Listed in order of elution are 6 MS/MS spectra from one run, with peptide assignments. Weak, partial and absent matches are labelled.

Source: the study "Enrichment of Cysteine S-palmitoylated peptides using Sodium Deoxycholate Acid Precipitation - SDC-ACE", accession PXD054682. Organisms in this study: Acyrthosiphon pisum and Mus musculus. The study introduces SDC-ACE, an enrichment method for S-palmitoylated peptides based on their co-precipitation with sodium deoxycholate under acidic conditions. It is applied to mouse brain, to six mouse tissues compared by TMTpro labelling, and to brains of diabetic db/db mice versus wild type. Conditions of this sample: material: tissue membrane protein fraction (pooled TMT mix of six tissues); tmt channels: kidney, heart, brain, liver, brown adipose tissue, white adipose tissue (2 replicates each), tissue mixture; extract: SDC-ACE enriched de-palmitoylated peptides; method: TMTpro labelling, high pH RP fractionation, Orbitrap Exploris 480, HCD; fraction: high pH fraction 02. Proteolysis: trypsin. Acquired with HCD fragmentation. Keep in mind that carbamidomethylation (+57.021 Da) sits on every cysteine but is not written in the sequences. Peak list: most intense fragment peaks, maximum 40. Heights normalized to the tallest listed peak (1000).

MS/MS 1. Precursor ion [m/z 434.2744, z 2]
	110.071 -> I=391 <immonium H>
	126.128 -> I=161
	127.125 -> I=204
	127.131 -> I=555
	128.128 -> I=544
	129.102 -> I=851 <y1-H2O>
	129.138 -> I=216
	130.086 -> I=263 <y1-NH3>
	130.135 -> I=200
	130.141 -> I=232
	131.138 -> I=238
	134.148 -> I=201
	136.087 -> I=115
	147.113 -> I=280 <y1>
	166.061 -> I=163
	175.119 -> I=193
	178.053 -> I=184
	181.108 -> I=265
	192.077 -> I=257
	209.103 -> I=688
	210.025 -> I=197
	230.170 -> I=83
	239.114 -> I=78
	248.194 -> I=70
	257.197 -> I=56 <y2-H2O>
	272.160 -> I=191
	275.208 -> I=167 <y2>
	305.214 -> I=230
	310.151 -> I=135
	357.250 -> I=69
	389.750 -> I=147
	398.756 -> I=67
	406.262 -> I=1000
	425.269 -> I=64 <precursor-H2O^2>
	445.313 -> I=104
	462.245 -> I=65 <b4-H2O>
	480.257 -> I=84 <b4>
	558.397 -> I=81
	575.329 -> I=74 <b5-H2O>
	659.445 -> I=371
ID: HIQTIKK 0.65

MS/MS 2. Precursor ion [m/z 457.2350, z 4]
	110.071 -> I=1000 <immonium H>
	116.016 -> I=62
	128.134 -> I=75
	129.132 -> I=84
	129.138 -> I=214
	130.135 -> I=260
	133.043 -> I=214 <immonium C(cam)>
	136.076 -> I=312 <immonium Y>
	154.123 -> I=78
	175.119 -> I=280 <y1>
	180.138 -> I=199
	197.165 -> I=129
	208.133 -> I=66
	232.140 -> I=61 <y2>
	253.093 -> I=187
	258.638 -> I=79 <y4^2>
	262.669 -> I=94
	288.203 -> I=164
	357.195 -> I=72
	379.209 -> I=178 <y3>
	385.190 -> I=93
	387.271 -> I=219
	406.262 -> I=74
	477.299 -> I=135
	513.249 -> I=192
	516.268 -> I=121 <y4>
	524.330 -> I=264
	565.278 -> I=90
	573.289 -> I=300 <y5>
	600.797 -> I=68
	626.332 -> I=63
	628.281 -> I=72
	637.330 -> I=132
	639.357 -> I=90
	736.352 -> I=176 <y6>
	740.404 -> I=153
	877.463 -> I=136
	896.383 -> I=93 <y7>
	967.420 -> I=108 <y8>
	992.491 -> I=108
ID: KPIYQKTACYGHFGR 0.99
Mods: only the fixed ones
Molecular formula: C83H124N24O21S
Matched intensity: 45%
Protein match: S-adenosylmethionine synthase isoform type-1 (Mat1a, Q91X83)
Residues: 369-383
Order not shown by the fragments: K1-T7

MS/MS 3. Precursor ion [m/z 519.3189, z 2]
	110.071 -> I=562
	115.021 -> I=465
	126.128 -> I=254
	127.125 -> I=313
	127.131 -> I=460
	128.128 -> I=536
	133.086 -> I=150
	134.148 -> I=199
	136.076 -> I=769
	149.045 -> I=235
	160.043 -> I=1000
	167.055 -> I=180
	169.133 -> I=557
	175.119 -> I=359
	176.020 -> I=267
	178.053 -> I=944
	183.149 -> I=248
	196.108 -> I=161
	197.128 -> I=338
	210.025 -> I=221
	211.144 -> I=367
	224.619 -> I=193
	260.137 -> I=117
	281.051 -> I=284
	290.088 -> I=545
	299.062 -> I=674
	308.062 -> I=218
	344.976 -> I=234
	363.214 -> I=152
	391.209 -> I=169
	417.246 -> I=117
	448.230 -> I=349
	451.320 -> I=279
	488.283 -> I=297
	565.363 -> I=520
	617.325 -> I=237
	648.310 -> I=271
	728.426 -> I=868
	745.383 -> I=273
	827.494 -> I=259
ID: no peptide assigned

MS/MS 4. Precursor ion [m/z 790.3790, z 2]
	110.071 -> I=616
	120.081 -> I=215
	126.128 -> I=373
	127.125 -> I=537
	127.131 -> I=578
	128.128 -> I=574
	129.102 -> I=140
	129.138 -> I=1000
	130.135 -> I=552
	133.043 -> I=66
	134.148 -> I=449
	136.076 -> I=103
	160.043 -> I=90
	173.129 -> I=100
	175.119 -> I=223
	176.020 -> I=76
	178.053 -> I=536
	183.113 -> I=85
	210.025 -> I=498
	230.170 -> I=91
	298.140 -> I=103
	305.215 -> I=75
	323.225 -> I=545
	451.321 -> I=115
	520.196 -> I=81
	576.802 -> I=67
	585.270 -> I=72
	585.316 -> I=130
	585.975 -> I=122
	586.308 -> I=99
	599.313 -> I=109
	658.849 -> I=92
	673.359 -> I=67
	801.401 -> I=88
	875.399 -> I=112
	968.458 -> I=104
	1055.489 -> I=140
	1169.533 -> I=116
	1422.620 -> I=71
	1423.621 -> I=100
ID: no peptide assigned

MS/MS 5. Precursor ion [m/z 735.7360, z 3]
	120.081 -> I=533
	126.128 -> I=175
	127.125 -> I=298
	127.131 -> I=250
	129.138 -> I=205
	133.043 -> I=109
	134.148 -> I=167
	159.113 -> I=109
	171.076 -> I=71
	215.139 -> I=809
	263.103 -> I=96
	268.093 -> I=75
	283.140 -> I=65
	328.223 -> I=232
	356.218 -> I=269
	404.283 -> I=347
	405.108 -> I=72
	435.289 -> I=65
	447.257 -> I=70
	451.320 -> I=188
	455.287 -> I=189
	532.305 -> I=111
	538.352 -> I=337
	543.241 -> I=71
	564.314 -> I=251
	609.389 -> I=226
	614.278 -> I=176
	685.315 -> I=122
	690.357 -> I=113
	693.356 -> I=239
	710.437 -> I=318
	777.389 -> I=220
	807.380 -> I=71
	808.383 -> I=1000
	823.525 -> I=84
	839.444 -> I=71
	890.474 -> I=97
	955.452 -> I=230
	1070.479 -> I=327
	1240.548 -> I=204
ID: none found

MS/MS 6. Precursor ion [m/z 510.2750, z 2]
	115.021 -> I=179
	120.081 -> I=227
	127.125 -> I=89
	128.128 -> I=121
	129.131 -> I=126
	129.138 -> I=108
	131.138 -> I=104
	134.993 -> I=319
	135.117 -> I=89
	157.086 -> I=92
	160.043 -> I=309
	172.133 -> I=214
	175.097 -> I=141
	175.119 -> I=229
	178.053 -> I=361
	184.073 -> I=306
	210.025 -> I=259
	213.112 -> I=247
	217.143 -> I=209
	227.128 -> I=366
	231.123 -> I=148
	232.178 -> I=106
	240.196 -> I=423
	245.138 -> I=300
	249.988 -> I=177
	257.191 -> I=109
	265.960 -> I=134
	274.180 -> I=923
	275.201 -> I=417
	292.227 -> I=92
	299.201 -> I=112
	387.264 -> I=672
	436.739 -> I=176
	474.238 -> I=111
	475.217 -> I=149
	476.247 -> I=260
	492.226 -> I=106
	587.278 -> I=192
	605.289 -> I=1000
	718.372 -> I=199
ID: unknown